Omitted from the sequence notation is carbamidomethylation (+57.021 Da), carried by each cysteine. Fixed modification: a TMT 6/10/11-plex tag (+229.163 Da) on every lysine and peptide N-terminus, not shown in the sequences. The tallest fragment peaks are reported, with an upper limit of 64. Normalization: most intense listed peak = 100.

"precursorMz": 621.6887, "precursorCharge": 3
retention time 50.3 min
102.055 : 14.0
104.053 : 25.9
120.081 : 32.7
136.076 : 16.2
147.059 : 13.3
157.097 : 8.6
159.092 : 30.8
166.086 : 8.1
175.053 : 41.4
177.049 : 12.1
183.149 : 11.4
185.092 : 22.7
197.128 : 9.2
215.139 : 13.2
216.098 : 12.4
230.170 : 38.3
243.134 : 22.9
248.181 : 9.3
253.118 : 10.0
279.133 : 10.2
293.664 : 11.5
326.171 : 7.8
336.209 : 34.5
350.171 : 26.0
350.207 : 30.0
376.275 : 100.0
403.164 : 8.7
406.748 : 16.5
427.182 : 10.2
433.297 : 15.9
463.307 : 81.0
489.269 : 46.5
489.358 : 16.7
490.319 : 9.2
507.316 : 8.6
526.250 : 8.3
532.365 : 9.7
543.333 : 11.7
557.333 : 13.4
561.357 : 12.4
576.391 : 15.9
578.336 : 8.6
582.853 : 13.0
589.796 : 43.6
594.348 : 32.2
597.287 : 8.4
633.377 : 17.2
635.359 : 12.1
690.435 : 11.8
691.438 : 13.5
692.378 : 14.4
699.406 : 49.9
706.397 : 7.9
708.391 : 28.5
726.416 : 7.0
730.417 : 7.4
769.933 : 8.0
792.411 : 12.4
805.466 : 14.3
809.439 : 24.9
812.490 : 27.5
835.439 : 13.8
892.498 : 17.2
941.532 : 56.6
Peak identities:
m/z 376.28: y1 +K
m/z 463.31: y2 +S
m/z 594.35: y3 +M
m/z 708.39: y4 +N
m/z 809.44: y5 +T
m/z 489.27: b2 +MQ
m/z 699.41: b4 +PI
m/z 812.49: b5 +L
m/z 941.53: b6 +E
m/z 792.41: y5-NH3
m/z 102.06: Imm-E
m/z 104.05: Imm-M
m/z 230.17: intact tag
Proposed sequence: MQPILEITNMSK [confident]
Elemental formula: C76[13C]8H145N17[15N]2O23S2
Precursor mass error: +1.7 ppm
Matched intensity: 41%
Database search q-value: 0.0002
Organism: Oceanidesulfovibrio marinus

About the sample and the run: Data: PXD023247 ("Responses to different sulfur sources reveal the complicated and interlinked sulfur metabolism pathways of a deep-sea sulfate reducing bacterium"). Species sampled: Oceanidesulfovibrio marinus. The digesting enzyme was trypsin. The measurements used Q Exactive Plus as the mass spectrometer and HCD for fragmentation.